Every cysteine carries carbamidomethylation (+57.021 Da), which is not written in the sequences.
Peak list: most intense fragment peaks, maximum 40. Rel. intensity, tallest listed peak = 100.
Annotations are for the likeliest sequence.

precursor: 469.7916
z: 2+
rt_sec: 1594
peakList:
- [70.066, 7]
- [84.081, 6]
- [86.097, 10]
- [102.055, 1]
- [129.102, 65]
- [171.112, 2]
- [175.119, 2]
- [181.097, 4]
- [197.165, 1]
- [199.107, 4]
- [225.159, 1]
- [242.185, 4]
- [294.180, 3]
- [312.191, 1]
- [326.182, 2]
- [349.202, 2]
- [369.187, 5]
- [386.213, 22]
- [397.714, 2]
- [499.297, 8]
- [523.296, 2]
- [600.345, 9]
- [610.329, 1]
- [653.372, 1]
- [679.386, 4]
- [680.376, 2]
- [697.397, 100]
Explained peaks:
imm P	70.066
imm K-NH3	84.081
imm L/I	86.097
PT-CO internal	171.112
y1	175.119
PT-H2O internal	181.097
PT internal	199.107
b2-NH3	225.159
b2	242.185
PTI-H2O internal	294.180
PTI internal	312.191
y7++	349.202
y4-NH3	369.187
y4	386.213
y5	499.297
y6	600.345
y7-H2O	679.386
y7-NH3	680.376
y7	697.397
Interpretation: IKPTIPGGR
Posterior probability: 99%
Chemical formula: C42H75N13O11; Calculated mass: 937.5709 Da; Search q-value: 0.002; Neutral mass: 937.569 Da

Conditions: Species sampled: Schistosoma mansoni. Recorded for this sample: material: esophageal fragment of adult worm; time: adult, 45 days after mouse infection. enzyme=trypsin. Analysis was carried out on Q Exactive HF.